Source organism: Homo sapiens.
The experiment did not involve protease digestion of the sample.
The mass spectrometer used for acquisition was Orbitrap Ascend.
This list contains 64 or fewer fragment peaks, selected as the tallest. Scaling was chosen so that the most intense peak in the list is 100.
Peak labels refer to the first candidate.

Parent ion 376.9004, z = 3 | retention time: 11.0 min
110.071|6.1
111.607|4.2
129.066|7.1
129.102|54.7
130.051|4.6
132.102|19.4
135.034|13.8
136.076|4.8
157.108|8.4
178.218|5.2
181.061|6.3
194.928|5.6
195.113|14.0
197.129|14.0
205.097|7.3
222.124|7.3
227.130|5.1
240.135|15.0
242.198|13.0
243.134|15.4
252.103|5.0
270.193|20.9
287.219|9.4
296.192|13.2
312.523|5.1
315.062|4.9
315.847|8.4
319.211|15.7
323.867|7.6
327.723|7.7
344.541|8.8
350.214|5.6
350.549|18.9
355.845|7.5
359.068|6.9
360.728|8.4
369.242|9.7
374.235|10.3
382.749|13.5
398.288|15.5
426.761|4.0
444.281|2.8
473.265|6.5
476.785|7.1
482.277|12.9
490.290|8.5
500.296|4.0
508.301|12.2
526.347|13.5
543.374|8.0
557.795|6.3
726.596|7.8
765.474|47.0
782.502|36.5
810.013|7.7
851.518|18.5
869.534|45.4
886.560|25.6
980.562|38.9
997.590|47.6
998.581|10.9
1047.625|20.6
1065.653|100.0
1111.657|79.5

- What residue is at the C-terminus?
  Leucine or isoleucine, L/I.

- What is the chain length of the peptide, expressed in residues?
  Residue count: 9.

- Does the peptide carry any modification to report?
  Modifications to report: none.

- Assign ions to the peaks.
  y(1) at 132.102, b(2) at 270.193, b(3) at 398.288, b(4) at 526.347, b(5)²⁺ at 327.723, b(6) at 782.502, b(7) at 869.534, b(8) at 997.590, y(2)-NH3 at 243.134, b(5)-NH3²⁺ at 319.211, b(6)-NH3 at 765.474, b(6)-H2O²⁺ at 382.749, b(7)-H2O at 851.518, b(7)-NH3²⁺ at 426.761, b(8)-NH3 at 980.562, b(8)-H2O²⁺ at 490.290, a(2) at 242.198

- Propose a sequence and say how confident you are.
  RIKQKQSQL - near certain

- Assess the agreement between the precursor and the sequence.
  Taking 376.8998 as the calculated m/z, the error equals +1.7 ppm.

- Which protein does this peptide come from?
  Transcription factor Dp-1 (TFDP1, Q14186), residues 215 to 223.